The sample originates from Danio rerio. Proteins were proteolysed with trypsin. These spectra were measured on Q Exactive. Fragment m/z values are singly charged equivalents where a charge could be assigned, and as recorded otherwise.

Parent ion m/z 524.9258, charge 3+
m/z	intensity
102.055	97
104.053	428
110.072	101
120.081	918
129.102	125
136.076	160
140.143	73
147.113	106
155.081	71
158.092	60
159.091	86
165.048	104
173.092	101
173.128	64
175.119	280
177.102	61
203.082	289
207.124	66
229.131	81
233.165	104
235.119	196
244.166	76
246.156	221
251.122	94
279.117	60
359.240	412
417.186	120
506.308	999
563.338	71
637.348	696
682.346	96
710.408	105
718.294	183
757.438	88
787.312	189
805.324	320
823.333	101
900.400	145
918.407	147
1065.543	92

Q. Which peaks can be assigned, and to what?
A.
175.119 y1 +R
246.156 y2 +A
359.240 y3 +L
506.308 y4 +F
637.348 y5 +M
823.333 b7
158.092 y1-NH3
229.131 y2-NH3
417.186 b4-H2O
718.294 b6-H2O
805.324 b7-H2O
918.407 b8-H2O
102.055 a1
173.092 a2
207.124 internal-PH-CO
235.119 internal-PH
251.122 internal-MF-CO
279.117 internal-MF
104.053 imm M
110.072 imm H
120.081 imm F
159.091 imm W

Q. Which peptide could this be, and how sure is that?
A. EAPHWDSLMFLAR (high)

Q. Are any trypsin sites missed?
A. Zero missed sites.